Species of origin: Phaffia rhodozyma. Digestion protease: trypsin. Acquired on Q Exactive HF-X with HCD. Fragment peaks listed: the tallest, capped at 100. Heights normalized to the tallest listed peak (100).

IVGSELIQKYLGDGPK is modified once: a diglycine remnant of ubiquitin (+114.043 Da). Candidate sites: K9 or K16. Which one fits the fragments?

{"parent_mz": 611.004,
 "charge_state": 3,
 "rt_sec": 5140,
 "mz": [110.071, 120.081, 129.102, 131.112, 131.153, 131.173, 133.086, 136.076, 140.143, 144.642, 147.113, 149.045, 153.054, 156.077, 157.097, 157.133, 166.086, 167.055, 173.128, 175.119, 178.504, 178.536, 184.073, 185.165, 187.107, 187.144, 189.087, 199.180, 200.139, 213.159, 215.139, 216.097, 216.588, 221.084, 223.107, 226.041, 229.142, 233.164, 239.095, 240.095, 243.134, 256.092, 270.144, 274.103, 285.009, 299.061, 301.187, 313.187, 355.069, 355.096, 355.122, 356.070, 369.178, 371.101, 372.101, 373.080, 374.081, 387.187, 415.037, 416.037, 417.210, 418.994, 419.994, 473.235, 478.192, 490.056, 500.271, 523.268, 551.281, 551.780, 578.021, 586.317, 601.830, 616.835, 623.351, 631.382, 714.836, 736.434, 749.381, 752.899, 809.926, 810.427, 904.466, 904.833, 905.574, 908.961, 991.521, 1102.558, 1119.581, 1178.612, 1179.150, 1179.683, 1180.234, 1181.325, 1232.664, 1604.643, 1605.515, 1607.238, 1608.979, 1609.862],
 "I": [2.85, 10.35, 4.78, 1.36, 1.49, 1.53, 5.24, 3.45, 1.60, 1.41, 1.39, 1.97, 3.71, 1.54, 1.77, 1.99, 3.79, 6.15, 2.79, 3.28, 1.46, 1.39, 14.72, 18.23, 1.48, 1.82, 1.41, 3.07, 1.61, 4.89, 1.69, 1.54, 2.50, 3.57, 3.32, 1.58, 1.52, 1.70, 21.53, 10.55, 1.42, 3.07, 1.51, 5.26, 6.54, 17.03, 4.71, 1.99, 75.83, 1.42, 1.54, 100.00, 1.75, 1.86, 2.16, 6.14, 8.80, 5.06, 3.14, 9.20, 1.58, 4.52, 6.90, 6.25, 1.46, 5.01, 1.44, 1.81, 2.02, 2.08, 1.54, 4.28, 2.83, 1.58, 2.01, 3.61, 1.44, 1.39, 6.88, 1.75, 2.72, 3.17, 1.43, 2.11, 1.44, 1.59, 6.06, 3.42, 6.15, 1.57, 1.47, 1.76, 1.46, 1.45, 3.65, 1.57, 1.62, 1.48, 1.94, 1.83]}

The ion evidence from y3 at 301.187, y5 at 473.235 and y7 at 749.381 matches a modified K9 and not a modification on K16. Assigned site K9: IVGSELIQK[GG]YLGDGPK.

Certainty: very high, 99%
Peaks accounted for: y1-H2O = 129.102 | imm. Y = 136.076 | y1 = 147.113 | a2 = 185.165 | b2 = 213.159 | y3 = 301.187 | y5 = 473.235 | y9-NH3^2 = 551.780 | y6 = 586.317 | y10^2 = 616.835 | b10^2 = 623.351 | y7 = 749.381 | y14^2 = 809.926 | y14^2 13C = 810.427 | y8 = 991.521 | y9-NH3 = 1102.558 | y9 = 1119.581 | y10 = 1232.664